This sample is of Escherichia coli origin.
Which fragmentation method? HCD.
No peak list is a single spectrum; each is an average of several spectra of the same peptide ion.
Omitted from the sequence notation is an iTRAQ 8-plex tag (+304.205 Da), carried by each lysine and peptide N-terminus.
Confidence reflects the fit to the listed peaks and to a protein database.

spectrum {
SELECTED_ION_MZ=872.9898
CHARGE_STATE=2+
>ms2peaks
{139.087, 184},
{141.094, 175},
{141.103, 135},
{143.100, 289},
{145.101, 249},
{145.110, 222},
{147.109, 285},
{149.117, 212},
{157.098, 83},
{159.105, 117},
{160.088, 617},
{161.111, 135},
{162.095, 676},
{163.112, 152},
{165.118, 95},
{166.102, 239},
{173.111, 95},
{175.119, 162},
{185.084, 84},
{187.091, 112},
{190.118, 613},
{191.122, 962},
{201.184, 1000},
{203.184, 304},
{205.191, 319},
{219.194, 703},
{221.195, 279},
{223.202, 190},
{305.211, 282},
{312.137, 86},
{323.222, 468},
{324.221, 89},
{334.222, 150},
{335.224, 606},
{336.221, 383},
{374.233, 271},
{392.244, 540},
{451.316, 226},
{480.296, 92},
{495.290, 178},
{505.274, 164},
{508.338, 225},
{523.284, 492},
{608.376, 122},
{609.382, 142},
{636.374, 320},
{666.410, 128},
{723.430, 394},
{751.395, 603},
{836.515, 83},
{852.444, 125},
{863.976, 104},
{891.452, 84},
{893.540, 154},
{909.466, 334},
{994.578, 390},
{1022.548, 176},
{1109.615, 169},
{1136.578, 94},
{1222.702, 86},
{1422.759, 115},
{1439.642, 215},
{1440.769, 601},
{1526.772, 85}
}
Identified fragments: 451.316 = y1 +K, 508.338 = y2 +G, 609.382 = y3 +T, 666.410 = y4 +G, 723.430 = y5 +G, 836.515 = y6 +I, 893.540 = y7 +G, 994.578 = y8 +T, 1109.615 = y9 +D, 1222.702 = y10 +I, 392.244 = b1 +S, 523.284 = b2 +M, 636.374 = b3 +I, 751.395 = b4 +D, 852.444 = b5 +T, 909.466 = b6 +G, 1022.548 = b7 +I, 1136.578 = b9 +GG, 505.274 = b2-H2O, 891.452 = b6-H2O, 495.290 = a2, 608.376 = a3, 863.976 = precursor-H2O++, 305.211 = cleaved tag
Proposed peptides:
#1 SMIDTGIGGTGK (very strong, 99%)
Modified residues: only the fixed ones | Chemical formula: C60[13C]14H129N19[15N]2O24S | Calculated mass: 1743.9650 Da | Matched intensity: 32% | Residues the ladder does not order: none